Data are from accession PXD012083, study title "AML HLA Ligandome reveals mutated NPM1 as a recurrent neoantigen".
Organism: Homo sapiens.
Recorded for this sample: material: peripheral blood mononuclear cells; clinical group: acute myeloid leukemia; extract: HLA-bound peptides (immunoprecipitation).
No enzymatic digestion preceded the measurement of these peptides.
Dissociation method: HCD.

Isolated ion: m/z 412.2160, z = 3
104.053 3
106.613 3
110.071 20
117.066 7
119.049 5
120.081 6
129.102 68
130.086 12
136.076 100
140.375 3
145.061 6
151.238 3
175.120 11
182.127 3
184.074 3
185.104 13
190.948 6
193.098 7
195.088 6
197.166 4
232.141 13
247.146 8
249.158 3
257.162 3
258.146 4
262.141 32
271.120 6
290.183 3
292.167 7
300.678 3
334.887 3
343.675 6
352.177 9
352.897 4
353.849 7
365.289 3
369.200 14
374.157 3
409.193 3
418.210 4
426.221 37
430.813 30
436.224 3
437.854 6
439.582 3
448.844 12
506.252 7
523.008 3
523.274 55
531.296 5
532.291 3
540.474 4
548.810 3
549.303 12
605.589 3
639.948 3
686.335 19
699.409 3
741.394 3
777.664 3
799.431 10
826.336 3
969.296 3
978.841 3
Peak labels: 175.120: y1 | 232.141: y2 | 369.200: y3 | 185.104: y3^2 | 426.221: y4 | 523.274: y5 | 262.141: y5^2 | 686.335: y6 | 343.675: y6^2 | 145.061: b2 | 436.224: b4 | 549.303: b5 | 352.177: y3-17 | 409.193: y4-17 | 506.252: y5-17 | 418.210: b4-18 | 531.296: b5-18 | 117.066: a2 | 195.088: int(GH) | 292.167: int(YK) | 110.071: imm H | 136.076: imm Y
Best candidate: SGYKIYPGHGR
Probability correct: 0.99
Modified residues: none; Chemical formula: C56H83N17O15; Mass error: +0.6 ppm; Backbone bonds with an ion: 8 of 10; Source protein: Large ribosomal subunit protein eL24 (RPL24, P83731); Species: Homo sapiens; Observed mass: 1233.626 Da